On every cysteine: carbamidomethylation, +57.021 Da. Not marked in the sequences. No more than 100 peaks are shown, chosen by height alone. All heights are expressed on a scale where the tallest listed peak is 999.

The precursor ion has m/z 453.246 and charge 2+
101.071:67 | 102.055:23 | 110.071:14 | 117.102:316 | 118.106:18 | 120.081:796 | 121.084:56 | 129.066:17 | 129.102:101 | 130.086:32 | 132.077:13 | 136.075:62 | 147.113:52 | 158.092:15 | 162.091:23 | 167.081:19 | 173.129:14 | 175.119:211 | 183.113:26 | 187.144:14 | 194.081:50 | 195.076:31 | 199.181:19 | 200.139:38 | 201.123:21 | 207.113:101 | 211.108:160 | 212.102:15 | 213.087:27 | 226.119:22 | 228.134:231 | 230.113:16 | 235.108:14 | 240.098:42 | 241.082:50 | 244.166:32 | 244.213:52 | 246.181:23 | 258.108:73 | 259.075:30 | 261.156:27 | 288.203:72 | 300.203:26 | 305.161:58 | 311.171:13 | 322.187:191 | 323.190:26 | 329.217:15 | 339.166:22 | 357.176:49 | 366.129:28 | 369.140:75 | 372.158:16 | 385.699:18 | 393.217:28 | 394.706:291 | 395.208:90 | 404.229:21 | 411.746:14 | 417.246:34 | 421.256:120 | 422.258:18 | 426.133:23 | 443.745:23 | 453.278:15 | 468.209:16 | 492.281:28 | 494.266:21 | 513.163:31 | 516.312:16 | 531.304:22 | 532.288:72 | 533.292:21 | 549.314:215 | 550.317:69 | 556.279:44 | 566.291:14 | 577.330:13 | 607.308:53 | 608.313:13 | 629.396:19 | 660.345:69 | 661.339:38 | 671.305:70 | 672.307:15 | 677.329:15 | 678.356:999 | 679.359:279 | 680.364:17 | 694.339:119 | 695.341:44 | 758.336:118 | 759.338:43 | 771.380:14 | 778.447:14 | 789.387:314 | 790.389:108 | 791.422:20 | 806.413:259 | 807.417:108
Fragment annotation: y1 at 175.12 | y2 at 322.19 | y3 at 421.26 | y4 at 549.31 | y5 at 678.36 | y6 at 806.41 | b2 at 228.13 | b3 at 357.18 | y1-NH3 at 158.09 | y2-NH3 at 305.16 | y3-NH3 at 404.23 | y4-H2O at 531.30 | y4-NH3 at 532.29 | y5-H2O at 660.35 | y6-NH3 at 789.39 | y6-H2O²⁺ at 394.71 | b2-NH3 at 211.11 | b3-H2O at 339.17 | b4-NH3 at 468.21 | b5-H2O at 566.29 | a2 at 200.14 | internal-QE-CO at 230.11 | internal-QE-H2O at 240.10 | internal-QE at 258.11 | imm(Q) at 101.07 | imm(E) at 102.06 | imm(F) at 120.08 | imm(F) M+1 at 121.08 | y2 M+1 at 323.19 | y6-H2O²⁺ M+1 at 395.21 | y3 M+1 at 422.26 | y4-NH3 M+1 at 533.29 | y4 M+1 at 550.32 | y5 M+1 at 679.36 | y5 M+2 at 680.36 | y6-NH3 M+1 at 790.39 | y6 M+1 at 807.42
Peptide call: VQEQVFR, firm, 99%
PTMs: none
Molecular formula: C40H64N12O12
Intensity explained: 69%
Cleavages seen: 6 of 6
Protein's organism: Entamoeba histolytica
Measured neutral mass: 904.477 Da

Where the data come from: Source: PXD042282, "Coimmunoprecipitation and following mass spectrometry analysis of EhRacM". Sample: Entamoeba histolytica HM-1:IMSS. Recorded for this sample: strain: HM-1:IMSS; material: trophozoites; genotype: empty vector (pEhEx-HA mock); treatment: DSP crosslinking; medium: BIS medium; extract: anti-HA co-immunoprecipitation eluate. Proteolysis was carried out with trypsin. The data come from Orbitrap Fusion Lumos.